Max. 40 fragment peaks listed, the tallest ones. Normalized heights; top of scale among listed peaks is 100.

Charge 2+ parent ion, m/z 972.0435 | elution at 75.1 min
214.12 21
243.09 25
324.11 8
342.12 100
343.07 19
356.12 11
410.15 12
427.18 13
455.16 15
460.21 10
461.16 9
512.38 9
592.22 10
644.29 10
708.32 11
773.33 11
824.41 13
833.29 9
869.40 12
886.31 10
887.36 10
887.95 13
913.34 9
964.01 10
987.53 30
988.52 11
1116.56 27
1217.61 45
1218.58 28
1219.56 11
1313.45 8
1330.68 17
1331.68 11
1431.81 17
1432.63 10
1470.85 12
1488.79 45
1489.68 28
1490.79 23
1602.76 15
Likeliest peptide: VNQIGTLTETLEAIELAK (0.99)
Share of listed intensity explained: 71%; Bond coverage: 11 of 17; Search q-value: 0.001; Neutral mass: 1942.072 Da; Residues whose order the peaks leave open: V1-N2, T10-L11, A13-I14, E15-K18
Assigned peaks:
460.21  y4
644.29  y6 +AI
773.33  y7 +E
987.53  y9 +TL
1116.56  y10 +E
1217.61  y11 +T
1330.68  y12 +L
1431.81  y13 +T
1488.79  y14 +G
214.12  b2 +VN
342.12  b3 +Q
455.16  b4 +I
512.38  b5 +G
869.40  y8-NH3
1470.85  y14-H2O
324.11  b3-H2O
708.32  b7-H2O
427.18  a4
964.01  precursor-NH3++
988.52  y9 iso1
1218.58  y11 iso1
1331.68  y12 iso1
1432.63  y13 iso1
1489.68  y14 iso1

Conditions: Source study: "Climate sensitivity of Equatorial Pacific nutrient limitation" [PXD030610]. Sample conditions: organism: marine plankton community; material: filtered near-surface seawater particles. Enzymatic digestion was performed using trypsin. The instrument in this experiment was Orbitrap Fusion. Low-resolution MS/MS; allow 0.5 m/z on fragment masses.